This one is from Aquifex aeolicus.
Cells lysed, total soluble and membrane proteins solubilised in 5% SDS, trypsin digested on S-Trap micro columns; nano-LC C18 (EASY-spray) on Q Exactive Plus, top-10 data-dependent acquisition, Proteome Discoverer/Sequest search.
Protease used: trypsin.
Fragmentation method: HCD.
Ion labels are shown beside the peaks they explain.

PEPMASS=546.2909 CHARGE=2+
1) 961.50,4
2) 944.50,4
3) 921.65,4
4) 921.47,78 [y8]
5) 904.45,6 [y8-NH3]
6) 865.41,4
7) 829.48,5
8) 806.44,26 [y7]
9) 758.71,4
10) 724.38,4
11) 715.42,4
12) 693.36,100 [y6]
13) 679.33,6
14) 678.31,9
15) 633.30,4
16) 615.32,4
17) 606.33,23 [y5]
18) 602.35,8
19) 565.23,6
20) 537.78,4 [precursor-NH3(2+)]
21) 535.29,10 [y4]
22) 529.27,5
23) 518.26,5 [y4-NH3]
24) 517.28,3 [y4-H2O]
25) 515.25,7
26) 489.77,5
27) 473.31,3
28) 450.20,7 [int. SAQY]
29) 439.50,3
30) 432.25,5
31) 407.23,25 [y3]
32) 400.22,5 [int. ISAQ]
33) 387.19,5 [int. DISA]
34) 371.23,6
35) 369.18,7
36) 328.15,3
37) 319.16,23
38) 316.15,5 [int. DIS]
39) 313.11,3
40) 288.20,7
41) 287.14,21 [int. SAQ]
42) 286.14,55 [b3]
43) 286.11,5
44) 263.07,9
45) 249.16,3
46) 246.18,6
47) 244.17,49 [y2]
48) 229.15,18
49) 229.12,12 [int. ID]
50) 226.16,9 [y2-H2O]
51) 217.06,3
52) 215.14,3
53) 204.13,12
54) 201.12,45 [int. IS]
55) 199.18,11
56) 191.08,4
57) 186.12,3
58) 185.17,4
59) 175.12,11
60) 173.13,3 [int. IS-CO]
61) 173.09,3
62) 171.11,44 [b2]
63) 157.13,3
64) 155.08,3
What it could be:
  GIDISAQYPK, very strong, 99%
Monoisotopic mass: 1090.5659 Da; Error: +1.3 ppm; From protein: Arsenate reductase (arsC, O66910); Position in protein: 57-66; Protein's organism: Aquifex aeolicus; Measured neutral mass: 1090.567 Da